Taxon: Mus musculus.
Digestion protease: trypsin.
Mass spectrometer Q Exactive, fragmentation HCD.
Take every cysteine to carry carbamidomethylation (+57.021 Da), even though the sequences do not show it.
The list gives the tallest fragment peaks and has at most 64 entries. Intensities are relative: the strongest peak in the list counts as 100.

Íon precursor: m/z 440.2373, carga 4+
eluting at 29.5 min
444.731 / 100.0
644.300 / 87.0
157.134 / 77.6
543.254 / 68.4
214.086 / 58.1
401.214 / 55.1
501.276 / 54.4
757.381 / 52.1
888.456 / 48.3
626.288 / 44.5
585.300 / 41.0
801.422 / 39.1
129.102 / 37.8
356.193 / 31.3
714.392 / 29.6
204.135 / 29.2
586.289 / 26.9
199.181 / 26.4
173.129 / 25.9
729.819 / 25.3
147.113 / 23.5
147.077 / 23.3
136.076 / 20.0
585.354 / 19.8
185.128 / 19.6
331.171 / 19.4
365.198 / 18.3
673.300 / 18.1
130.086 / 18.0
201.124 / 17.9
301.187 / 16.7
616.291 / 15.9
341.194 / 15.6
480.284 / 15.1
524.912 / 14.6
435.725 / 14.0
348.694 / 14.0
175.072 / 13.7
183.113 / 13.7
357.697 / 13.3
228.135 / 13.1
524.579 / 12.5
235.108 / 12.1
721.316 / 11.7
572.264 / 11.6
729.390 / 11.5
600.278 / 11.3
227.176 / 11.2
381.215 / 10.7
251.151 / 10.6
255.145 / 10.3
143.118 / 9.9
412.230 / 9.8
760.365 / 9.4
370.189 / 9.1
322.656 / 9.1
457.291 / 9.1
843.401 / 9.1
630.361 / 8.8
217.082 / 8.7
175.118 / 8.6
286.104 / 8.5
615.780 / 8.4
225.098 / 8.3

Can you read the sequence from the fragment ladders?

The precursor appears at m/z 440.2373 with charge 4+; its neutral mass is 1756.920 Da.

Stepping through the y ions from the C-terminus, beginning from water plus a proton (19.018):
y1 147.113: +128.095 = K
y2 204.135: +57.022 = G
y3 301.187: +97.052 = P
y4 457.291: +156.104 = R
y5 585.354: +128.063 = Q
y6 714.392: +129.038 = E
y7 801.422: +87.030 = S
y8 888.456: +87.034 = S
MH+ exceeds the last y ion by 869.47, corresponding to unidentified residues

The b ions, taken from the N-terminus, build up from a proton (1.007):
b2 175.072: +174.065 = maybe S + S
b3 331.171: +156.099 = R
b5 543.254: +212.083 = a gap that fits D + P (order open)
b6 644.300: +101.046 = T
b7 757.381: +113.081 = L/I

Given the precursor mass, the b ion at 757.381 and the y ion at 888.456 break bonds that are 113.10 apart: L/I

From these steps alone: [174.065]R[212.083]TLLSSEQRPGK. L is written for L/I.

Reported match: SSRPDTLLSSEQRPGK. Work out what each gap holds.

- SS: calculated 174.064, observed 174.065
- PD: calculated 212.080, observed 212.083
The peptide's calculated mass is 1756.907 Da.

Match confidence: secure
Peak assignments: y1+ 147.113 | y2+ 204.135 | y3+ 301.187 | y4+ 457.291 | y5+ 585.354 | y6+ 714.392 | y6++ 357.697 | y7+ 801.422 | y7++ 401.214 | y8+ 888.456 | y8++ 444.731 | y9++ 501.276 | b2+ 175.072 | b3+ 331.171 | b5+ 543.254 | b6+ 644.300 | b6++ 322.656 | b7+ 757.381 | y1-H2O+ 129.102 | y1-NH3+ 130.086 | y6-H2O++ 348.694 | b6-H2O+ 626.288 | b7-H2O++ 370.189 | a2+ 147.077 | a7+ 729.390 | prec-H2O++++ 435.725 | int(LS-CO) 173.129 | int(LS-H2O) 183.113 | int(LL-CO) 199.181 | int(LS) 201.124 | int(DT) 217.082 | int(LL) 227.176 | int(SRP) 341.194